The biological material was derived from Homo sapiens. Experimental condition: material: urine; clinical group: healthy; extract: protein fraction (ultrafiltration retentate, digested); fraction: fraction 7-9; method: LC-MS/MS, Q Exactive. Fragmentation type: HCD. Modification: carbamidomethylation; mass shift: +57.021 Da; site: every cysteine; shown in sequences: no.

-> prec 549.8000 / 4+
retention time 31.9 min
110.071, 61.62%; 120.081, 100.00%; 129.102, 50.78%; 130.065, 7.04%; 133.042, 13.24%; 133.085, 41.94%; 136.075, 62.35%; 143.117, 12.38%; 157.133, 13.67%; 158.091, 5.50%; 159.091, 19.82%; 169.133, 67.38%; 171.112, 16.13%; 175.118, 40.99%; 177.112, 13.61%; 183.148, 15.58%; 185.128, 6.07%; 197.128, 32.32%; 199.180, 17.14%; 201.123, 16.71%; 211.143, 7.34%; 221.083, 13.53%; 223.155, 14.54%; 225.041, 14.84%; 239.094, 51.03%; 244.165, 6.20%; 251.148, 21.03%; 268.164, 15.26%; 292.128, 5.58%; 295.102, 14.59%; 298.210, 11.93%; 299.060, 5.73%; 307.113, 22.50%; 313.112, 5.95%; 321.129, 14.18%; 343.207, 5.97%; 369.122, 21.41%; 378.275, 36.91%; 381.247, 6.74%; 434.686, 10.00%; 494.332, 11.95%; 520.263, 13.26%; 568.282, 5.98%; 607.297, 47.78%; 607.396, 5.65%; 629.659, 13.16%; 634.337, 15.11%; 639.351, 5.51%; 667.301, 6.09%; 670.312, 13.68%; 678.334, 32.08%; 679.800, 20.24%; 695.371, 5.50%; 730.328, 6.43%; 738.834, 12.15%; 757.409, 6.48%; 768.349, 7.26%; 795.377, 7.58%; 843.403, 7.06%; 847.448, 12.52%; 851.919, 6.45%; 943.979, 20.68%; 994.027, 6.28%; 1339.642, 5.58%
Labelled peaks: y1 at 175.118, y4 at 520.263, y5 at 607.297, y6 at 678.334, y11²⁺ at 670.312, y12²⁺ at 738.834, y13²⁺ at 795.377, y14²⁺ at 851.919, y14³⁺ at 568.282, y16²⁺ at 943.979, y16³⁺ at 629.659, b2 at 211.143, b4 at 381.247, b5 at 494.332, y1-NH3 at 158.091, y3-NH3 at 343.207, y12-NH3²⁺ at 730.328, y14-NH3²⁺ at 843.403, a2 at 183.148, internal PVA at 268.164, internal ALL at 298.210, Imm-H at 110.071, Imm-C(cam) at 133.042, Imm-Y at 136.075
Top candidate: IPVALLIHYQQNQASCGKR [0.99]
Mods: only the fixed ones | Molecular formula: C96H158N30O27S | Theoretical neutral mass: 2195.1633 Da | Precursor mass error: +3.4 ppm | Bonds covered: 11 of 18 | Source protein: Fractalkine (CX3CL1, P78423) | Residues: 43-61 | Organism: Homo sapiens | Neutral mass: 2195.171 Da | Stretches of unproven order: I1-P2, Y9-Q13, C16-K18